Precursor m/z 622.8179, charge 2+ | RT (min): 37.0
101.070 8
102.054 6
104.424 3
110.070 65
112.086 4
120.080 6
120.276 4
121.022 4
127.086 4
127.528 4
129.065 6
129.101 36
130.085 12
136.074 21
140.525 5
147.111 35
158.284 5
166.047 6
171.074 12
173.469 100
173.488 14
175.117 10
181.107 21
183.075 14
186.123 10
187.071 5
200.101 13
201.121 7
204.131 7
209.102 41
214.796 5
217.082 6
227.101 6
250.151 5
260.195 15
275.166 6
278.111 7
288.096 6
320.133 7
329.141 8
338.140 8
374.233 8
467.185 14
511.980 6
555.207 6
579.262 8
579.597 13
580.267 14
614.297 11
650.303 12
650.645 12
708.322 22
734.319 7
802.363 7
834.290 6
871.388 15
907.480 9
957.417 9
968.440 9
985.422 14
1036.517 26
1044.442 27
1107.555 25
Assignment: HAEELQYNLK (99%)
Mods: none | Molecular formula: C55H85N15O18 | Explained intensity: 52% | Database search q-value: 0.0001 | Neutral mass: 1243.621 Da
Identified fragments: 101.070 is immonium Q | 102.054 is immonium E | 110.070 is immonium H | 129.101 is y1-H2O | 130.085 is y1-NH3 | 136.074 is immonium Y | 147.111 is y1 | 181.107 is a2 | 209.102 is b2 | 260.195 is y2 | 278.111 is int(YN) | 320.133 is b3-H2O | 338.140 is b3 | 374.233 is y3 | 467.185 is b4 | 580.267 is b5 | 614.297 is p-NH3++ | 708.322 is b6 | 871.388 is b7 | 907.480 is y7 | 985.422 is b8 | 1036.517 is y8 | 1107.555 is y9

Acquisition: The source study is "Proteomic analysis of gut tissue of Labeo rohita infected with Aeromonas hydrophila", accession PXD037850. Derived from Labeo rohita. Sample details: material: intestine tissue; treatment: vehicle (PBS injection); time: 48 hours post infection. Protein cleavage by trypsin. Acquired on Orbitrap Fusion with HCD.